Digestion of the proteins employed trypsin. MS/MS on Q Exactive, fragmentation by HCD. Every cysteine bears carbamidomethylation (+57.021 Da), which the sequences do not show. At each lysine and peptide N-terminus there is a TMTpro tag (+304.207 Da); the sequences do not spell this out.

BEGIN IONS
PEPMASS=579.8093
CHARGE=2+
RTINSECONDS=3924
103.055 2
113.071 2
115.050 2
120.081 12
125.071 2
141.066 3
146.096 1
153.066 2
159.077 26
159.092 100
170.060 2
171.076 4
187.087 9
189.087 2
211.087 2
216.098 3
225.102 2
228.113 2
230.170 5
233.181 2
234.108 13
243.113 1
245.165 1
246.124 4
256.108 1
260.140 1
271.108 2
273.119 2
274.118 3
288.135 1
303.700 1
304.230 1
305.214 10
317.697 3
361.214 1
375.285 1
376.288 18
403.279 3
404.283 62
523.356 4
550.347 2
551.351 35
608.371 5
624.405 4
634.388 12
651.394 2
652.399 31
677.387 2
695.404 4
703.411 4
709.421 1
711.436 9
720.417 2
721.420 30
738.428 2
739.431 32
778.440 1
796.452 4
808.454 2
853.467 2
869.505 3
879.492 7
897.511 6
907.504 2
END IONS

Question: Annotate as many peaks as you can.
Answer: y3 (234.108), b1 (404.283), b2 (551.351), b3 (652.399), b4 (739.431), y2-H2O (115.050), y3-H2O (216.098), b3-H2O (634.388), b4-H2O (721.420), b5-H2O (907.504), a1 (376.288), a2 (523.356), a3 (624.405), a4 (711.436), internal TG-H2O (141.066), internal TG (159.077), internal TS-H2O (171.076), internal TS (189.087), internal SW-CO (246.124), internal SW-H2O (256.108), internal WT-CO (260.140), internal SW (274.118), internal WT (288.135), imm F (120.081), imm W (159.092), whole tag (305.214)

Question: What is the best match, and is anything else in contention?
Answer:
#1 VFTSWTGG, 90%

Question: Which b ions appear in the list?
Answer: b1, b2, b3 and b4.

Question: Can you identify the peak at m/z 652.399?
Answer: The signal at m/z 652.399 is annotated b3: the first 3 residues (VFT), charge 1+.

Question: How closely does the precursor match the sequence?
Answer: The error is -0.1 ppm relative to the theoretical m/z of 579.8094.

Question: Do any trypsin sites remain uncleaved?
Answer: There are none.